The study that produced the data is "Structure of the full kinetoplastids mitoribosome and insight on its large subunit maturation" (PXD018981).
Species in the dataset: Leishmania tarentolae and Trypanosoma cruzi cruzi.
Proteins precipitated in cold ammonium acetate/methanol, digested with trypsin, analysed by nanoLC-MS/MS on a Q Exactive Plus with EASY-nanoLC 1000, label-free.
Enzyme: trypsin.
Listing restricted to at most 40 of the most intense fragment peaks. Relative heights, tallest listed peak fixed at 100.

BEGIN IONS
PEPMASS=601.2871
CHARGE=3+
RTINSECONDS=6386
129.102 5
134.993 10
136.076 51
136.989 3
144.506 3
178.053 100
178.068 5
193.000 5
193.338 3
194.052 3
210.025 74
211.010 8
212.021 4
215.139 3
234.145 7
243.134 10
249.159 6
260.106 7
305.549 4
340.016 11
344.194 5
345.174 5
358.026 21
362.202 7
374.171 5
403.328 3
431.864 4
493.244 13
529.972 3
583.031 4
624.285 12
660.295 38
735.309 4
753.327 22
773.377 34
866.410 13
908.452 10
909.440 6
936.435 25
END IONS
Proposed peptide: TREGTDLYLEMMQSK, very high
Mods: none
Molecular formula: C75H124N20O27S2
Calculated mass: 1800.8386 Da
Matched intensity: 50%
Cleavages seen: 8 of 14
Order not shown by the fragments: T1-D6, S14-K15
Identified fragments:
129.102,y1-18
136.076,immonium Y
215.139,internal-LE-28
234.145,y2
243.134,internal-LE
260.106,internal-MQ
344.194,y3-18
345.174,y3-17
362.202,y3
374.171,internal-LEM
493.244,y4
624.285,y5
660.295,b6
735.309,y6-18
753.327,y6
773.377,b7
866.410,y7
908.452,a8
936.435,b8